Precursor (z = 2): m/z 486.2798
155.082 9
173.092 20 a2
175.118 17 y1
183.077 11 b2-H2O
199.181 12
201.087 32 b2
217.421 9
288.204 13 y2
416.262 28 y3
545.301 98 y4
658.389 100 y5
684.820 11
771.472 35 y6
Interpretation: EALLEQIR [0.99]
Mods: none; Explained intensity: 89%; Cleavages seen: 6 of 7; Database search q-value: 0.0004; Precursor neutral mass: 970.545 Da; Order not shown by the fragments: E1-A2

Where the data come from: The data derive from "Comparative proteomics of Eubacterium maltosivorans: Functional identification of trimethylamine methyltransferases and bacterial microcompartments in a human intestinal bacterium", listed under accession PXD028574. In terms of species, the sample is from Eubacterium maltosivorans. The sample: material: cells; medium: basal medium with 2.5 g/L peptone and 2.5 g/L yeast extract; time: late exponential phase. Protease used: trypsin. Note that the data were acquired on Orbitrap Exploris 480 with HCD fragmentation.